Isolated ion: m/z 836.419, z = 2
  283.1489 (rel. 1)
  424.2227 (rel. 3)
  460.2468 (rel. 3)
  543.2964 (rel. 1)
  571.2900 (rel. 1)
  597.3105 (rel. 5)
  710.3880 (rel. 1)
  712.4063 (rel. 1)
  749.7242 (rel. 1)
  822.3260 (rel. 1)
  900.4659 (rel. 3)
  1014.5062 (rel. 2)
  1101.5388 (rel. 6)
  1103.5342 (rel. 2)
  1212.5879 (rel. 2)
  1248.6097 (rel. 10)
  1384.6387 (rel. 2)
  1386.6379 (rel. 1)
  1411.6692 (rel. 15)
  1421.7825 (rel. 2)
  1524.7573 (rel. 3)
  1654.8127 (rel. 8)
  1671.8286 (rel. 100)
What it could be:
#1 FLYFSNW(+3.99)LHGDIR - 0.90
Modified residues: oxidation to kynurenine on W7
Chemical formula: C80H110N20O20
Calculated mass: 1670.8205 Da
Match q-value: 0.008
Neutral mass: 1670.823 Da
Stretches of unproven order: G10-D11, I12-R13
Ion assignments:
424.2227 → b3
460.2468 → y4
543.2964 → a4
571.2900 → b4
597.3105 → y5
710.3880 → y6
900.4659 → y7
1014.5062 → y8
1101.5388 → y9
1212.5879 → b9
1248.6097 → y10
1384.6387 → b11
1411.6692 → y11
1524.7573 → y12
1671.8286 → prec

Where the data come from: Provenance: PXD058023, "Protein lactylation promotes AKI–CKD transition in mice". The analysed material came from Mus musculus. Experimental condition: material: kidney. Proteins were subjected to digestion with trypsin. Acquisition instrument: timsTOF Pro. Note that fragments of known charge are reported as if singly charged.